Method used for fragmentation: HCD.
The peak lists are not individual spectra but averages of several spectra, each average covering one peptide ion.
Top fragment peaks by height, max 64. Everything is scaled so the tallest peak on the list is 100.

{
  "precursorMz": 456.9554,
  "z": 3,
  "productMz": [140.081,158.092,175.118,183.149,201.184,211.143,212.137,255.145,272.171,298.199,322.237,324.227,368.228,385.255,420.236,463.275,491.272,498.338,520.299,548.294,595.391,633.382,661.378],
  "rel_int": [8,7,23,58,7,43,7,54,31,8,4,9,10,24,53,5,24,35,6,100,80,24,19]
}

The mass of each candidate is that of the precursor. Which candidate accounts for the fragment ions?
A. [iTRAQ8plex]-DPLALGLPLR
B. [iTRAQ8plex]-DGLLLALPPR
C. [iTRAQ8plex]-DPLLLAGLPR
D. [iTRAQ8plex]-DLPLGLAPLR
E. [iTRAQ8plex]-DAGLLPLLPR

Candidate E, [iTRAQ8plex]-DAGLLPLLPR. Matched b and y ions: 4 for A, 3 for B, 4 for C, 3 for D and 10 for E.

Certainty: 99%
Fragment assignments:
y1+ 175.118
y2+ 272.171
y3+ 385.255
y4+ 498.338
y5+ 595.391
y5++ 298.199
b1+ 420.236
b2+ 491.272
b3+ 548.294
b4+ 661.378
y1-NH3+ 158.092
y2-NH3+ 255.145
y3-NH3+ 368.228
a3+ 520.299
a4+ 633.382
int LP-CO 183.149
int LP 211.143
int LLP 324.227